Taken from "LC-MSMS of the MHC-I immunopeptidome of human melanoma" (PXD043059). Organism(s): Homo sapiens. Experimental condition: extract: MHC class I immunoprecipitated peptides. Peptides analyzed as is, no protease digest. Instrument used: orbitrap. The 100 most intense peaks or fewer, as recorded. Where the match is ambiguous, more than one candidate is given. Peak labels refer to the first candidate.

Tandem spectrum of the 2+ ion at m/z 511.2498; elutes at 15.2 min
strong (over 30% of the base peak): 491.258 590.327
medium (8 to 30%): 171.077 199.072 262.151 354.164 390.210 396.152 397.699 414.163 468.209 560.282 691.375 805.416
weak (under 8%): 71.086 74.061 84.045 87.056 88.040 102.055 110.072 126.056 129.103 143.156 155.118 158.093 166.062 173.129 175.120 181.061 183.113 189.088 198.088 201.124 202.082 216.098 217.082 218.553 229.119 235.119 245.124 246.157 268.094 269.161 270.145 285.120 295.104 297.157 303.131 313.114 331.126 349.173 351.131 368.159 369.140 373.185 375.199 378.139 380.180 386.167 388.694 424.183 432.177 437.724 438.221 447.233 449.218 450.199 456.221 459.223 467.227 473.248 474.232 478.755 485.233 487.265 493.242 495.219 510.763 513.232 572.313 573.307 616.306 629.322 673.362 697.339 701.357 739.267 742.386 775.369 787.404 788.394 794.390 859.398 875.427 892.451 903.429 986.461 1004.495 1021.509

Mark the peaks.
imm(T): 74.061
imm(E-H2O): 84.045
imm(N): 87.056
a1: 102.055
y1-NH3: 158.093
int. TV-CO: 173.129
y1: 175.120
int. TV-H2O: 183.113
a2: 189.088
int. NT-H2O: 198.088
b2-H2O: 199.072
int. TV: 201.124
int. SN: 202.082
int. NT: 216.098
b2: 217.082
y2-NH3: 245.124
y2: 262.151
a3: 303.131
b3-H2O: 313.114
b3: 331.126
y3-NH3: 373.185
y3: 390.210
b4-H2O: 414.163
b4: 432.177
y8-H2O 2+: 437.724
y4-H2O: 473.248
y4-NH3: 474.232
y4: 491.258
b5-H2O: 513.232
y5-H2O: 572.313
y5: 590.327
y6-H2O: 673.362
y6: 691.375
y7-H2O: 787.404
y7-NH3: 788.394
y7: 805.416
y8-NH3: 875.427
y8: 892.451

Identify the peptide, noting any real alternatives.
ESNTVTQSR (firm)